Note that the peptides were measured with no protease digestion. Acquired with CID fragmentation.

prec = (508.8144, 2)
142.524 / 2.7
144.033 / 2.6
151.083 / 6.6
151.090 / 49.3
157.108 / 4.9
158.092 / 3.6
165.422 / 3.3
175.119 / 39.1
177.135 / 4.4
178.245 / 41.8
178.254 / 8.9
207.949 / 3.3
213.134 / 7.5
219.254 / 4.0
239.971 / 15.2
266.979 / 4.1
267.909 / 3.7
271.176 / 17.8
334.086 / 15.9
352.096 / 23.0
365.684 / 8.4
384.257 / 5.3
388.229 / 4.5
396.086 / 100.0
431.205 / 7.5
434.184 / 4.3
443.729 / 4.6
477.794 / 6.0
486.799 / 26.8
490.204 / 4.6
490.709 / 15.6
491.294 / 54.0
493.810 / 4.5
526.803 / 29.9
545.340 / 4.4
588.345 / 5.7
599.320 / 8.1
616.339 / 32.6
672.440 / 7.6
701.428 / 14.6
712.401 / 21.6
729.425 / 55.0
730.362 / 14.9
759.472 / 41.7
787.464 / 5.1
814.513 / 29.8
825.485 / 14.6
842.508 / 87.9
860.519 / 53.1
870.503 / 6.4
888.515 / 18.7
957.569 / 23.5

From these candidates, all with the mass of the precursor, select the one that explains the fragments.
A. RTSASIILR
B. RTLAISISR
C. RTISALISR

RTSASIILR, option A. Count the b and y ions that match: 7 for A, 4 for B and 4 for C.

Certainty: 99%
Annotation:
175.119	y1
672.440	y6
759.472	y7
860.519	y8
616.339	b6
729.425	b7
842.508	b8
157.108	y1-H2O
158.092	y1-NH3
271.176	y2-NH3
384.257	y3-NH3
599.320	b6-NH3
712.401	b7-NH3
825.485	b8-NH3
588.345	a6
701.428	a7
814.513	a8